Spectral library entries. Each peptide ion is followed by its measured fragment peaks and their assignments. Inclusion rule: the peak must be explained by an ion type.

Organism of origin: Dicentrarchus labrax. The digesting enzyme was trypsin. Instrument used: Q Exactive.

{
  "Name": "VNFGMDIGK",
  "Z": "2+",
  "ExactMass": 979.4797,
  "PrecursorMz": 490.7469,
  "peaks": {"72.08": [100, "Imm-V"],"86.10": [33, "Imm-L/I"],"214.12": [21, "b2"],"204.13": [18, "y2"],"317.22": [15, "y3"],"143.12": [14, "int(IG-CO)"],"104.05": [14, "Imm-M"],"197.09": [12, "b2-NH3"],"120.08": [12, "Imm-F"],"129.10": [10, "y1-H2O"],"620.31": [10, "y6"],"147.11": [8, "y1"],"432.25": [8, "y4"],"186.12": [8, "a2"],"767.38": [7, "y7"],"171.11": [6, "int(IG)"],"84.08": [6, "Imm-K-NH3"],"451.16": [6, "int(FGMD)"],"304.10": [4, "int(GMD)"],"130.09": [4, "y1-NH3"],"87.06": [4, "Imm-N"],"88.04": [3, "Imm-D"],"563.29": [3, "y5"]}
}
Estimated confidence: confident

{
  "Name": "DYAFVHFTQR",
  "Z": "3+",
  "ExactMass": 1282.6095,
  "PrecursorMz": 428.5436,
  "peaks": {"251.10": [100, "a2"],"551.29": [54, "y4"],"136.08": [52, "Imm-Y"],"688.35": [43, "y5"],"344.68": [40, "y5++"],"110.07": [40, "Imm-H"],"120.08": [34, "Imm-F"],"191.12": [23, "int(AF-CO)"],"219.11": [23, "int(AF)"],"404.22": [18, "y3"],"175.12": [14, "y1"],"503.27": [11, "y8++"],"787.42": [11, "y6"],"237.13": [9, "int(VH)"],"279.10": [9, "b2"],"467.75": [8, "y7++"],"394.21": [7, "y6++"],"285.13": [7, "int(HF)"],"384.20": [5, "int(FVH)"],"261.09": [4, "b2-H2O"],"257.14": [4, "int(HF-CO)"],"209.14": [3, "int(VH-CO)"],"455.24": [3, "int(AFVH)"],"112.09": [3, "Imm-R-NH3"]}
}
Estimated confidence: confident

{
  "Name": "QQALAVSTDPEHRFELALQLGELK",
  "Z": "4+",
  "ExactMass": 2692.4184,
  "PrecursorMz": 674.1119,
  "peaks": {"890.49": [100, "y15++"],"311.13": [90, "b3-NH3"],"240.10": [76, "b2-NH3"],"494.27": [63, "b5-H2O"],"1042.04": [46, "y18++"],"260.20": [45, "y2"],"559.35": [38, "y5"],"446.26": [36, "y4"],"593.34": [33, "b6-H2O"],"185.13": [32, "int(AL)"],"777.44": [24, "y13++"],"594.33": [24, "y15+++ 13C"],"424.22": [24, "b4-NH3"],"687.40": [20, "y6"],"239.11": [20, "b2-H2O"],"896.45": [19, "b9-H2O"],"999.03": [18, "y17++ 13C"],"256.16": [18, "int(ALA)"],"871.52": [18, "y8"],"512.28": [18, "b5"],"800.49": [17, "y7"],"423.24": [17, "b4-H2O"],"670.38": [16, "y6-NH3"],"948.51": [16, "y16++ 13C"],"257.12": [15, "b2"],"300.16": [15, "int(LGE)"],"286.10": [14, "int(STD-H2O)"],"304.11": [14, "int(STD)"],"998.53": [14, "y17++"],"594.00": [13, "y15+++"],"1274.67": [13, "y23-NH3++"],"495.26": [12, "b5-NH3"],"948.00": [12, "y16++"],"796.37": [12, "int(PEHRFE)"]}
}
Estimated confidence: confident